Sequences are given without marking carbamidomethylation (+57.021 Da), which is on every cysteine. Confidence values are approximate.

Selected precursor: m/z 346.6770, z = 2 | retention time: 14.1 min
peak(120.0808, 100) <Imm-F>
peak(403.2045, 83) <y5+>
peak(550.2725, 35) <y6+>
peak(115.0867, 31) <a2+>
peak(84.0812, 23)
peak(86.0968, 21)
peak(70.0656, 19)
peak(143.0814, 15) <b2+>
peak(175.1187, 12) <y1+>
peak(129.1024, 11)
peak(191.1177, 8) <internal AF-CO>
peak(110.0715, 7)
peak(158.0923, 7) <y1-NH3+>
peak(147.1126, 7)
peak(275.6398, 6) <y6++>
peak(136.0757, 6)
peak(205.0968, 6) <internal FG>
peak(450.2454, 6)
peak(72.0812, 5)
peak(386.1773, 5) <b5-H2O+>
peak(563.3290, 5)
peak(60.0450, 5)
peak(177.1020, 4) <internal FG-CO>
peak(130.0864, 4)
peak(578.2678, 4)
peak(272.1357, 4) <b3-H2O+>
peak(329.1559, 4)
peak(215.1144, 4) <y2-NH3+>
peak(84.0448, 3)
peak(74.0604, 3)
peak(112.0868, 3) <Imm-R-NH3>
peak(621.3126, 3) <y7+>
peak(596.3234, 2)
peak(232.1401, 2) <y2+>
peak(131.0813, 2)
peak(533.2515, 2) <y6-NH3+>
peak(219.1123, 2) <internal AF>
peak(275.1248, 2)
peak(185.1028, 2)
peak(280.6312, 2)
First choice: AAFGGGGR, probability 0.99
Mods: none
Elemental formula: C29H45N11O9
Calculated monoisotopic mass: 691.3402 Da
Precursor error: -1.0 ppm
Share of listed intensity explained: 70%
Backbone bonds with an ion: 5 of 7
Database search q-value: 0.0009
Protein's organism: Mytilus edulis

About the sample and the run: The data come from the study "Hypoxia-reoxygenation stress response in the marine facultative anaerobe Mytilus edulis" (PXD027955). Origin (species): Mytilus edulis. Sample details: material: digestive gland mitochondria; extract: phosphoprotein enrichment; treatment: hypoxia-reoxygenation (10 min anoxia, 15 min reoxygenation). Proteins were digested with trypsin. Instrument: Q Exactive.